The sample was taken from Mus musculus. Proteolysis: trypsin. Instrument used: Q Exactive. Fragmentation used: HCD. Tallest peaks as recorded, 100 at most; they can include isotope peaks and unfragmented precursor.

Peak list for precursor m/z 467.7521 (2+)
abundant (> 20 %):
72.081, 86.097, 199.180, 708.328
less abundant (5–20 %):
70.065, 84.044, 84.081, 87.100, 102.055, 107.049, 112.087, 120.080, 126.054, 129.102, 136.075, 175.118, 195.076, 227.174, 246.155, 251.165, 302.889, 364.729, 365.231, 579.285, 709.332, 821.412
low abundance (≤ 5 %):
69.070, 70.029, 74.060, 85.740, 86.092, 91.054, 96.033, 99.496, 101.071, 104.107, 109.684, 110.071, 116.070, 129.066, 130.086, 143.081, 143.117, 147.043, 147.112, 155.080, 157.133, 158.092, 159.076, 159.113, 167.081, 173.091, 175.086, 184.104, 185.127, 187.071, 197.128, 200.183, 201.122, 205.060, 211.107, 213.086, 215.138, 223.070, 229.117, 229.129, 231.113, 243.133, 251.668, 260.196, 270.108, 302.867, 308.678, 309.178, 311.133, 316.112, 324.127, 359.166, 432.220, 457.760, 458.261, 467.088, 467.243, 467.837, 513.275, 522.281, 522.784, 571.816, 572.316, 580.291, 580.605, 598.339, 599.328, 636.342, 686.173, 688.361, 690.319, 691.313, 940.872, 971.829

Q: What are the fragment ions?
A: imm E-H2O 84.04, imm L/I 86.10, imm L/I+i 87.10, imm E 102.06, imm R-NH3 112.09, imm F 120.08, y1-NH3 158.09, internal GQ[+0.9840]-CO 159.08, y1 175.12, internal GQ[+0.9840] 187.07, a2 199.18, a2+i 200.18, internal IE-CO 215.14, b2 227.17, y2-NH3 229.13, internal IE 243.13, y2 246.16, y4 432.22, y5 579.29, y5+i 580.29, y6-H2O 690.32, y6 708.33, y6+i 709.33, y7 821.41

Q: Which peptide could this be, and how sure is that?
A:
* IIEFGQ[+0.9840]AR [0.98]

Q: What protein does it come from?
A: Titin (Ttn, A2ASS6), residues 33178 to 33185.

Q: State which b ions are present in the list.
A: b2.